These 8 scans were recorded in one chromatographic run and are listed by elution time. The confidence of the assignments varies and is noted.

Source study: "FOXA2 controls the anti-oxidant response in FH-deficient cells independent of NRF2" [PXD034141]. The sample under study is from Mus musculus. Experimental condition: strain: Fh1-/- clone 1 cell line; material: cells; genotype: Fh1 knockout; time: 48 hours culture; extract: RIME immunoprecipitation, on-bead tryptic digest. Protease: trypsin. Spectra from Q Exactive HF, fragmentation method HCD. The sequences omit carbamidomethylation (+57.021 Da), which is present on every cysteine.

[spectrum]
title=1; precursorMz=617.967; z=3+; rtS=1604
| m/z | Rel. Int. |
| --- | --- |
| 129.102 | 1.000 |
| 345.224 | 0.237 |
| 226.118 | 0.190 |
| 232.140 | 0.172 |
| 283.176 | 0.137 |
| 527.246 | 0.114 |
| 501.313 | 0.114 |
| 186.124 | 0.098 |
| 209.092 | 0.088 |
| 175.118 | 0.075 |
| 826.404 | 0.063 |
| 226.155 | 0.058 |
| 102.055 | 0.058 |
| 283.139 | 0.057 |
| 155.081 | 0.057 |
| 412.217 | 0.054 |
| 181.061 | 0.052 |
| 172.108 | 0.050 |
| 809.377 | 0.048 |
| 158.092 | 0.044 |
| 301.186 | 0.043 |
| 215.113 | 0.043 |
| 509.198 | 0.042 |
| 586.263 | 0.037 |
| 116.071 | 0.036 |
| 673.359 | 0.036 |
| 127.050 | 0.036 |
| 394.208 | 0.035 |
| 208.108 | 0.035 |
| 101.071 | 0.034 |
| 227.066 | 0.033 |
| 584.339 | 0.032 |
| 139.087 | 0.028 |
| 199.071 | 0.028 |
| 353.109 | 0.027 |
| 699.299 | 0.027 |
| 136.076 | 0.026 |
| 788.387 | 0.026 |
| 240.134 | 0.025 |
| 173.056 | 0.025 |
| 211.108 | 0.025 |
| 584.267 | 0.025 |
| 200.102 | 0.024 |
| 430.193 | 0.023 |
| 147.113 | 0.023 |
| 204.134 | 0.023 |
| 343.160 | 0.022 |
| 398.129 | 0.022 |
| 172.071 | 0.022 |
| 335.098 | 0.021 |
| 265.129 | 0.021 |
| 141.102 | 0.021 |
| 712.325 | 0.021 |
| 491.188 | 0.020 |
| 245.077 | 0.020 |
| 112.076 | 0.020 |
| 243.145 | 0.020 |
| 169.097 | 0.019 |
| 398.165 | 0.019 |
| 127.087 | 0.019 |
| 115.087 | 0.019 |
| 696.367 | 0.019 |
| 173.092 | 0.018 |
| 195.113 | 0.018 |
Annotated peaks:
175.118	y1
232.140	y2
301.186	y5 2+
158.092	b2 2+
215.113	y2-NH3
102.055	imm. E
Likeliest peptide: KWAEEFNDETNVRGR at M+1
Probability correct: 25%

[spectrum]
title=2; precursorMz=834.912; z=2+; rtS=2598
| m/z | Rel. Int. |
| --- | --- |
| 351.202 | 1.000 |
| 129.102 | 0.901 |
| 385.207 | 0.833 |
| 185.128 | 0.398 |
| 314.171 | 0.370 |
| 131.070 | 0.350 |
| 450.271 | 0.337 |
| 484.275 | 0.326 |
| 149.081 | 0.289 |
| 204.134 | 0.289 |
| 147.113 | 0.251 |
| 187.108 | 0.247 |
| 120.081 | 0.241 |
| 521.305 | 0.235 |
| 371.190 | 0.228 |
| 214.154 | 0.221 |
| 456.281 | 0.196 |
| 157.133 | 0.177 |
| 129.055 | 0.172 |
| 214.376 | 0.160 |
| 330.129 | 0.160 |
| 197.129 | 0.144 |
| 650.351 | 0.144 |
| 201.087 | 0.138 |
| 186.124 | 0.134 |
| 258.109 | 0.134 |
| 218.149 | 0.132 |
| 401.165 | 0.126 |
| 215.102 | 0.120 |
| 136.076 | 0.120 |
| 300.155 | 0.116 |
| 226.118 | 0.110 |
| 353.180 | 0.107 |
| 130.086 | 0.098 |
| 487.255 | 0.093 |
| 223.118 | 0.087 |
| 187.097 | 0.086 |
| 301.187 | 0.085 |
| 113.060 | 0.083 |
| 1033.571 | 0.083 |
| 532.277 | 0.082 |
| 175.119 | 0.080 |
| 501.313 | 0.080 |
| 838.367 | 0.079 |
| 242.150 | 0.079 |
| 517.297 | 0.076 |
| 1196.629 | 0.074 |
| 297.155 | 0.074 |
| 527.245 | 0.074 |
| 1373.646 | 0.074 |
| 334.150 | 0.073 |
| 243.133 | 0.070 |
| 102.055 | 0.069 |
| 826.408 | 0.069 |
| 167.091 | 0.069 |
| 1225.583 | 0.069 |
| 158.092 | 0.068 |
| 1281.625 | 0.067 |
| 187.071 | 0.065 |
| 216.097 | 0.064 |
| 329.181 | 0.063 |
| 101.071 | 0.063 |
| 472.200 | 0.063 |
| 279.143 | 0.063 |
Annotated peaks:
147.113	y1
218.149	y2
1033.571	y9
1196.629	y10
215.102	b2
330.129	b3
401.165	b4
472.200	b5
129.102	y1-H2O
130.086	y1-NH3
329.181	y3-NH3
187.108	a2
101.071	imm. Q
102.055	imm. E
136.076	imm. Y
Likeliest peptide: DVDAAYMSKVELQAK at M+1
Probability correct: 45%

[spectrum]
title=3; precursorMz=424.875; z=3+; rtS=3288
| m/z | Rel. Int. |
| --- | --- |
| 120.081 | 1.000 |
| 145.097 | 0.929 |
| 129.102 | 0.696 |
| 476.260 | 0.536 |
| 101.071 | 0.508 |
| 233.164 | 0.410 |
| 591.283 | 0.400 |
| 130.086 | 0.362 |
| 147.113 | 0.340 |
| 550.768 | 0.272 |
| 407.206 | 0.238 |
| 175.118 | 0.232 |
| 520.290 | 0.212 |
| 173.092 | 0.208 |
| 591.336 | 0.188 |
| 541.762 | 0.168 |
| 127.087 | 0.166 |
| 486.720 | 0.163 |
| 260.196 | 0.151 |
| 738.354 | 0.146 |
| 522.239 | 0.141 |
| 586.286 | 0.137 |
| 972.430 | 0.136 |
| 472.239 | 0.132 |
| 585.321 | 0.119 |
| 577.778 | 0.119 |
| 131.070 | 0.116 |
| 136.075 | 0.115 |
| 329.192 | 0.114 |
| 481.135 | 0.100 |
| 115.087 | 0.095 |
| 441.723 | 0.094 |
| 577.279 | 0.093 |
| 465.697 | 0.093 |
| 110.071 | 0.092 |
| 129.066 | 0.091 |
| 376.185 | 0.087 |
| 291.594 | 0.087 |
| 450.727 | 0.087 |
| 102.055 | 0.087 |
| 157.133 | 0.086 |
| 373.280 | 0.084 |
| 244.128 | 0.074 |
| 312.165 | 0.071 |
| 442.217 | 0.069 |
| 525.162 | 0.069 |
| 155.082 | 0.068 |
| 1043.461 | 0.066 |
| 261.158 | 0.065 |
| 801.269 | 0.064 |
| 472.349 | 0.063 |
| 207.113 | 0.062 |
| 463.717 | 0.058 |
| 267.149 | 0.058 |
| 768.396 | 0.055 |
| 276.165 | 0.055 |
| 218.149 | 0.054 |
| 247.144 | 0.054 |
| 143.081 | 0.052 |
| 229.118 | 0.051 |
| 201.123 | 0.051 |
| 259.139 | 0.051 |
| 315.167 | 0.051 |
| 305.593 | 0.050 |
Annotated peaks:
147.113	y1
260.196	y2
373.280	y3
472.349	y4
450.727	y7 2+
550.768	y9 2+
586.286	y10 2+
173.092	b2
244.128	b3
801.269	b7
129.102	y1-H2O
130.086	y1-NH3
768.396	y6-H2O
441.723	y7-H2O 2+
442.217	y7-NH3 2+
541.762	y9-H2O 2+
577.279	y10-H2O 2+
577.778	y10-NH3 2+
155.082	b2-H2O
145.097	a2
115.087	int(AA-CO)
143.081	int(AA)
247.144	int(FV)
102.055	imm. E
120.081	imm. F
Likeliest peptide: TAAENEFVLLK and a calcium ion in place of two protons (+37.947 Da), position not fixed by the fragments
Probability correct: 90%

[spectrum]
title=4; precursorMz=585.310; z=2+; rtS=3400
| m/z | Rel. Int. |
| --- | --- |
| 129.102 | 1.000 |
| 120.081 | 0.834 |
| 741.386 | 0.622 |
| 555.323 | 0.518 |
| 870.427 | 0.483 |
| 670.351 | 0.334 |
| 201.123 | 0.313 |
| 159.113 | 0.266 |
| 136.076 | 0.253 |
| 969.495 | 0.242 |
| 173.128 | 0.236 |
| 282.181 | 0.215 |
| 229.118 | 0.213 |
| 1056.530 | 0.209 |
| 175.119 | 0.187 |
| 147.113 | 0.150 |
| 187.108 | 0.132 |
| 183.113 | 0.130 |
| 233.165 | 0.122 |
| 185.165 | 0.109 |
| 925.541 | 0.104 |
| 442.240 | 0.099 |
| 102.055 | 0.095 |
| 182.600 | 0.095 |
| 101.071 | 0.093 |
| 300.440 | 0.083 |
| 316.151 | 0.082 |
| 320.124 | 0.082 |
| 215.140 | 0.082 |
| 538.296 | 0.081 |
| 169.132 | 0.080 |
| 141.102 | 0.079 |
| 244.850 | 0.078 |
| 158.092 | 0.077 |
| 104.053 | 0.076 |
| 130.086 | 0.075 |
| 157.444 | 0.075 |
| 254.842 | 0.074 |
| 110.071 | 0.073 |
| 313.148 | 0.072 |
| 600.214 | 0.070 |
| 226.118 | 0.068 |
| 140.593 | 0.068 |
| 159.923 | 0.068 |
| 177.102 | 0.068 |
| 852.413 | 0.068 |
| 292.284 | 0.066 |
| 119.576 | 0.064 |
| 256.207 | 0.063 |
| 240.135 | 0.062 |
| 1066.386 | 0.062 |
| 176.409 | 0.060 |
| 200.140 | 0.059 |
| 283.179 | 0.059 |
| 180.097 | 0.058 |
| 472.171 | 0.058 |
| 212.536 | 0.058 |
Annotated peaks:
175.119	y1
442.240	y4
555.323	y5
670.351	y6
741.386	y7
870.427	y8
969.495	y9
1056.530	y10
201.123	b2
158.092	y1-NH3
538.296	y5-NH3
852.413	y8-H2O
183.113	b2-H2O
282.181	b3-H2O
173.128	a2
159.113	int(SV-CO)
187.108	int(SV)
229.118	int(VE)
316.151	int(SVE)
102.055	imm. E
Likeliest peptide: LSVEADIN(-17.03)GLR
Probability correct: 70%

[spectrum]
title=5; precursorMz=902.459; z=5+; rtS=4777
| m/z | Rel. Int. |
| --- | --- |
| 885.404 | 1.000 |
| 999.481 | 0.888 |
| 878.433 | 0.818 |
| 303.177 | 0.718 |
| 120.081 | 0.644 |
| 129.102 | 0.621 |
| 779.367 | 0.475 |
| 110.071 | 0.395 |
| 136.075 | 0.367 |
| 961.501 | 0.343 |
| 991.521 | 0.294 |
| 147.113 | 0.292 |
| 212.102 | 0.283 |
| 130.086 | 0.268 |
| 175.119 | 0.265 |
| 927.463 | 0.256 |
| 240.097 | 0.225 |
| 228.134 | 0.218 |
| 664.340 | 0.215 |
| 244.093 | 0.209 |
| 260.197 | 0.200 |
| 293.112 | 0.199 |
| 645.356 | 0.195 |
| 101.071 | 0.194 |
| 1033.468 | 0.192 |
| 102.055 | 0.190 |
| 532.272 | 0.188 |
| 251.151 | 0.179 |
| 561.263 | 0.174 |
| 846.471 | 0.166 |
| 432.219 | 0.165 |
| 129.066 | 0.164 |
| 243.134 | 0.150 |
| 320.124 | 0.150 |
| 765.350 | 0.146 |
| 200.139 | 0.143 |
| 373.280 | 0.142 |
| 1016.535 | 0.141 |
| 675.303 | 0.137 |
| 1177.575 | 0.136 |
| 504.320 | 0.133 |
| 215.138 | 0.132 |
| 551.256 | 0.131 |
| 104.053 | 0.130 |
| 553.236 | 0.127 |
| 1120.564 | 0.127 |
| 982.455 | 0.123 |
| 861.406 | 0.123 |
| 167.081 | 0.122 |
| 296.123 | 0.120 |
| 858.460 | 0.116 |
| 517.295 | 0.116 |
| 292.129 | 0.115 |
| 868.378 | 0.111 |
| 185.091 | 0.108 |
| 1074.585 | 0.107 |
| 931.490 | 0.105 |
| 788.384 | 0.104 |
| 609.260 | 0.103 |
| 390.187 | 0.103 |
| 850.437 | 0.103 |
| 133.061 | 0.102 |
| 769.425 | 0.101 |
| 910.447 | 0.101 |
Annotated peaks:
147.113	y1
260.197	y2
373.280	y3
504.320	y4
846.471	y7
1120.564	y29 3+
551.256	b5
664.340	b6
779.367	b7
390.187	b7 2+
129.102	y1-H2O
130.086	y1-NH3
982.455	b19-NH3 2+
244.093	int(EGG)
101.071	imm. Q
102.055	imm. E
104.053	imm. M
110.071	imm. H
120.081	imm. F
136.075	imm. Y
Likeliest peptide: LGEHNIDALEGGEQFIDAAKIIRHPN(-17.03)YNANTYNNDIMLIK
Probability correct: 5%
Other possibilities: LGEHNIDALEGGEQ(-17.03)FIDAAKIIRHPNYNANTYNNDIMLIK (5%); LGEHNIDALEGGEQFIDAAKIIRHPNYN(-17.03)ANTYNNDIMLIK (5%); LGEHNIDALEGGEQFIDAAKIIRHPNYNAN(-17.03)TYNNDIMLIK (5%)

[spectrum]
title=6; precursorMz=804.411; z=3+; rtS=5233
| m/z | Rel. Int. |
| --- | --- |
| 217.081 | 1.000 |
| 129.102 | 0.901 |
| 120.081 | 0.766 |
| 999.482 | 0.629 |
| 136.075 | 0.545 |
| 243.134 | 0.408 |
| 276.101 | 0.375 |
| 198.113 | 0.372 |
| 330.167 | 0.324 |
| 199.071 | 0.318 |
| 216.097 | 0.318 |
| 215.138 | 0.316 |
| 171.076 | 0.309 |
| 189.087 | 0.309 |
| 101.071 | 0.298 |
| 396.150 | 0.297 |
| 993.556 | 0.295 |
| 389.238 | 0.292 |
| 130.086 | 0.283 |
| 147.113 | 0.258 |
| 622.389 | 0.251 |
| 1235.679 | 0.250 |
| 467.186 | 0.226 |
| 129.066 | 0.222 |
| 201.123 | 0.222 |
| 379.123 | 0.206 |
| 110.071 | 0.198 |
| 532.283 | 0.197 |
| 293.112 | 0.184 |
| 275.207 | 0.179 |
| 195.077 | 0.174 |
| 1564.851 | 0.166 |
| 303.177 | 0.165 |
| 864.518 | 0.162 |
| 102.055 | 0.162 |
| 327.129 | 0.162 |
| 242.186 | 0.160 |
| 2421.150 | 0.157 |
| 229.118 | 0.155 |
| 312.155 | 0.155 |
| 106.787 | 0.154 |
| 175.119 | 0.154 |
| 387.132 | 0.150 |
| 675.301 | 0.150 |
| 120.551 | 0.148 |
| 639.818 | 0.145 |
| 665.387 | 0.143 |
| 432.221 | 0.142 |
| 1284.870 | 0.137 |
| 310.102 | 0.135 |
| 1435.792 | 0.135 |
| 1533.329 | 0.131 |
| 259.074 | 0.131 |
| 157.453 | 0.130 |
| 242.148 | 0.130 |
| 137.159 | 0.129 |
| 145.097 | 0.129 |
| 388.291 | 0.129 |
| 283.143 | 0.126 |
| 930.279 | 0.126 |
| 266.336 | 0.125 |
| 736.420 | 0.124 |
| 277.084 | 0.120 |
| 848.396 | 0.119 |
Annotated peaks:
147.113	y1
275.207	y2
388.291	y3
622.389	y5
864.518	y7
993.556	y8
1235.679	y9
1435.792	y11
1564.851	y12
217.081	b2
330.167	b3
129.102	y1-H2O
130.086	y1-NH3
199.071	b2-H2O
312.155	b3-H2O
189.087	a2
101.071	imm. Q
102.055	imm. E
136.075	imm. Y
Likeliest peptide: TDLEM(+15.99)QIESLK(+114.03)EELAYLKK
Probability correct: 90%
Explained intensity: 39%; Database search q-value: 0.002

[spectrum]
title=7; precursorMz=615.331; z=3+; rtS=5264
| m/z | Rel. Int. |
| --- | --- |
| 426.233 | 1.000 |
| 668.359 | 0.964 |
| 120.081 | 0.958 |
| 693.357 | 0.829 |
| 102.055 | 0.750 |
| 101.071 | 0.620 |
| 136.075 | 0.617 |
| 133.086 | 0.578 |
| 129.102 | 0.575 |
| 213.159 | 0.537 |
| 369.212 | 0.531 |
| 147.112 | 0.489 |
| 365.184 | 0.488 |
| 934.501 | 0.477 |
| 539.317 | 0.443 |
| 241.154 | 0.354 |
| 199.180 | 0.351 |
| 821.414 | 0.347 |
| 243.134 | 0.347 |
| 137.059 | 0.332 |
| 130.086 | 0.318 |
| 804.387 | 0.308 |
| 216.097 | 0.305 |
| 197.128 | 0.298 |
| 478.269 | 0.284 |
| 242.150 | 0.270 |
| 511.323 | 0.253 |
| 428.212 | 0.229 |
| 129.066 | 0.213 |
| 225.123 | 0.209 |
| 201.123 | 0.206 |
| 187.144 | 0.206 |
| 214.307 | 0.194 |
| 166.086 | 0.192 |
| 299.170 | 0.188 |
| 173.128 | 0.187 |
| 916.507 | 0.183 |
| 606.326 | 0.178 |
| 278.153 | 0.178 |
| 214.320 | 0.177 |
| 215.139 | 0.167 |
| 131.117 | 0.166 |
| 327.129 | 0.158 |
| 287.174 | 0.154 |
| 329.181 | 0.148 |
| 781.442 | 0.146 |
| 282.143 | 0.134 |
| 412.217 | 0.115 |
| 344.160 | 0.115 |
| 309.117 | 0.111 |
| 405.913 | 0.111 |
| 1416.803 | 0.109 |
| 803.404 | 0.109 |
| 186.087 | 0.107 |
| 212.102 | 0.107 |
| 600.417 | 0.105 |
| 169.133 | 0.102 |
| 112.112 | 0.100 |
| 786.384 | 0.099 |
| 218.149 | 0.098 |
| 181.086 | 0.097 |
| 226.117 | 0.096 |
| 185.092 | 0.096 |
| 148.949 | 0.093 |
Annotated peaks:
147.112	y1
278.153	y2
365.184	y3
478.269	y4
606.326	y5
693.357	y6
821.414	y7
934.501	y8
241.154	b2
369.212	b3
426.233	b4
539.317	b5
668.359	b6
781.442	b7
129.102	y1-H2O
130.086	y1-NH3
803.404	y7-H2O
804.387	y7-NH3
213.159	a2
511.323	a5
173.128	int(LS-CO)
186.087	int(QG)
201.123	int(LS)
215.139	int(LE-CO)
216.097	int(QS)
225.123	int(LE-H2O)
242.150	int(LQ)
243.134	int(LE)
299.170	int(LQG)
329.181	int(LQS)
428.212	int(QGLE)
101.071	imm. Q
102.055	imm. E
Likeliest peptide: (+26.02)-TLQGLEIELQSQLSMK
Probability correct: 65%
Other possibilities: (+26.02)-TIQGLEIELQSQLSMK (20%)

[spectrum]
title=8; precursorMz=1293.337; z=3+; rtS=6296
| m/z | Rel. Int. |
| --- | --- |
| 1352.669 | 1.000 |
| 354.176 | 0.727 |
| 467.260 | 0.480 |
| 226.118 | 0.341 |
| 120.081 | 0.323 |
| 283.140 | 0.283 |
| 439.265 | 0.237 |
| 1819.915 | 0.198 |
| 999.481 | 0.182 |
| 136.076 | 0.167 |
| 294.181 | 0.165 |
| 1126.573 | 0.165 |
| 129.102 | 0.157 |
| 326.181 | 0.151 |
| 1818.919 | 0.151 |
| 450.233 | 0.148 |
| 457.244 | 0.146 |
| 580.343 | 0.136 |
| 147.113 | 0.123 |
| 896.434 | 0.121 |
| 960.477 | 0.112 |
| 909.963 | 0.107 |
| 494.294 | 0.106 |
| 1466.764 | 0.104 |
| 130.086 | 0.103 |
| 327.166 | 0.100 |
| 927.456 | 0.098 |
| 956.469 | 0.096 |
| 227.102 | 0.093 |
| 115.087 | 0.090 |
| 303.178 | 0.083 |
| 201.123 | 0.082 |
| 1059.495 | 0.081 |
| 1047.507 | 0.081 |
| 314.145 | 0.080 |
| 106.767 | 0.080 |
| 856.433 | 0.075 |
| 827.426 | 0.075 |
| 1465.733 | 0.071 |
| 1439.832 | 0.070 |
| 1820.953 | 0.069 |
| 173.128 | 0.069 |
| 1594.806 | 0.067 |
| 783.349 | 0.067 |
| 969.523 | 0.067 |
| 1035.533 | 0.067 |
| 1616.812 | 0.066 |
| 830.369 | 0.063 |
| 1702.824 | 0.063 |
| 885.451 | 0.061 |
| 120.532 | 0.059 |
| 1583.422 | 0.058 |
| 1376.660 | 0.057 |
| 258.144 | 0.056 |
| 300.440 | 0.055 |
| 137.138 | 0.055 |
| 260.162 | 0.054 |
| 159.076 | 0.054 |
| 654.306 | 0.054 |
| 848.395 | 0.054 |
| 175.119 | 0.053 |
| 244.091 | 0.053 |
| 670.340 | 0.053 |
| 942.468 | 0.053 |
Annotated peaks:
147.113	y1
294.181	y2
457.244	y3
827.426	y6
956.469	y7
1126.573	y9
1352.669	y11
1818.919	y16
909.963	y16 2+
960.477	b10
1047.507	b11
1376.660	b14
129.102	y1-H2O
130.086	y1-NH3
830.369	b9-NH3
942.468	b10-H2O
1702.824	b18-H2O
258.144	int(TGV)
283.140	int(PQG)
354.176	int(PQGA)
467.260	int(PQGAI)
654.306	int(PEGIEQ)
120.081	imm. F
136.076	imm. Y
1819.915	y16 13C
Likeliest peptide: GIFNSN(+0.98)GGVLSSIETGVSIIIPQGAIPEGIEQEIYFK
Probability correct: 75%
Other possibilities: GIFN(+0.98)SNGGVLSSIETGVSIIIPQGAIPEGIEQEIYFK (15%)